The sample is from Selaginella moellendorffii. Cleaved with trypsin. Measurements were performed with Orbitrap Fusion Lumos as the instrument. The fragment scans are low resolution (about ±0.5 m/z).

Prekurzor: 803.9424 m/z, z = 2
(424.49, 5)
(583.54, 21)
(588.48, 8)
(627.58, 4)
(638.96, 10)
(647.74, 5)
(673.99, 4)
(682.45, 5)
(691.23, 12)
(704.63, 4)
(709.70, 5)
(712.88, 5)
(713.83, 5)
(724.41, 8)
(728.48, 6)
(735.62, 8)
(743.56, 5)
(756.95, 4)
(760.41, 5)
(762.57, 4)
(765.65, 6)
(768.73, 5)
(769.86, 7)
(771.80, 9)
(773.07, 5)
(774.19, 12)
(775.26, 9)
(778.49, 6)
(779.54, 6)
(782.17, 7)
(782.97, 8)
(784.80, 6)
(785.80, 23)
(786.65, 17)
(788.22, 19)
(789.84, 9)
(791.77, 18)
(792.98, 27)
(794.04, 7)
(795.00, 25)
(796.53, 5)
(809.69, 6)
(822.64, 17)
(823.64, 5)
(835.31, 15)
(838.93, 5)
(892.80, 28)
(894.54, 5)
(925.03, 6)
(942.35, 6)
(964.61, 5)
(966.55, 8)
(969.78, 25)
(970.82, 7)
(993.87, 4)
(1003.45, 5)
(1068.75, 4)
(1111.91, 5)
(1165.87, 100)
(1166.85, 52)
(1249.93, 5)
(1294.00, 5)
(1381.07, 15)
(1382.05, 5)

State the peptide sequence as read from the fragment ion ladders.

Precursor: m/z 803.9424; charge: 2+; neutral mass: 1605.870 Da.

y ladder (C-terminus first), start = water + proton (19.018):
y? 588.48: +569.46 = an unresolved gap
y? 735.62: +147.14 = F
y? 822.64: +87.02 = S
y? 969.78: +147.14 = F
y? 1068.75: +98.97 = V
y? 1165.87: +97.12 = P
y? 1294.00: +128.13 = K/Q
y? 1381.07: +87.07 = S
End of the y ladder to MH+: 225.81 = a gap consistent with E + P, or L/I + L/I

Sequence with mass gaps: {225.81}S(K/Q)PVFSF{569.46}.

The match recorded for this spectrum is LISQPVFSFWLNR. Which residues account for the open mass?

LI accounts for the 225.81 gap (calc. 226.168).
WLNR accounts for the 569.46 gap (calc. 569.307).
The peptide's calculated mass is 1605.867 Da.

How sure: 99%
Matched peaks:
b4-H2O 424.49
y9 2+ 583.54
y4 588.48
y10 2+ 647.74
y11 2+ 691.23
y5 735.62
b7-NH3 768.73
b7 785.80
precursor-H2O 2+ 795.00
y6 822.64
y6 13C 823.64
y7 969.78
y7 13C 970.82
y8 1068.75
y9 1165.87
y9 13C 1166.85
y10 1294.00
y11 1381.07
y11 13C 1382.05